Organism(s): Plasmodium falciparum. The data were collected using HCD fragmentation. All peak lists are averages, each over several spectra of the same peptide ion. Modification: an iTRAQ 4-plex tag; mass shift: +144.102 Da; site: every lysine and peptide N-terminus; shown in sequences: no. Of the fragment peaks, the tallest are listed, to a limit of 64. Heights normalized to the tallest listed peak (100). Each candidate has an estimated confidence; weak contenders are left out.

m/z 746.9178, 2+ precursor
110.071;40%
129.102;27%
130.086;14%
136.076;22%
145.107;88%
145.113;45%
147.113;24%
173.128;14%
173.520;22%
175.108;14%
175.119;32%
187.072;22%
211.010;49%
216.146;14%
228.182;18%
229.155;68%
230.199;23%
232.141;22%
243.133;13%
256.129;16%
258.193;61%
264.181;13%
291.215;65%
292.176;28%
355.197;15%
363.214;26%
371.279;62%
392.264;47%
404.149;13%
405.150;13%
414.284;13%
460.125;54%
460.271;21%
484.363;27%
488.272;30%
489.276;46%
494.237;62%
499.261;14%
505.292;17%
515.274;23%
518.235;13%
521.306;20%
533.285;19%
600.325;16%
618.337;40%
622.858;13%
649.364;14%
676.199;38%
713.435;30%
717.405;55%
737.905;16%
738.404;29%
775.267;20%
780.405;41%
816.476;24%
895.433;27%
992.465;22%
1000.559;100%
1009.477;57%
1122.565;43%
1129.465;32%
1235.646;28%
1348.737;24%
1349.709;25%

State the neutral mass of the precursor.
1491.821 Da = 2 × (m/z − 1.00728).

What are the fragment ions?
ion	m/z
y1	291.22
y2	392.26
y3	521.31
y4	649.36
y5	780.41
y6	895.43
y7	1009.48
y8	1122.57
y9	1235.65
b1	258.19
b2	371.28
b3	484.36
b5	713.44
a1	230.20
parent-NH3^2+	738.40
intact tag	145.11

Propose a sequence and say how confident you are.
LLINDMQETK
Match confidence: near certain, 99%
Other candidates: none found

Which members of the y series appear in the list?
y1, y2, y3, y4, y5, y6, y7, y8 and y9.

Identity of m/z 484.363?
The ion b3 gives the peak at m/z 484.363; it corresponds to the first 3 residues (LLI), charge 1+.

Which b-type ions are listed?
b1, b2, b3 and b5.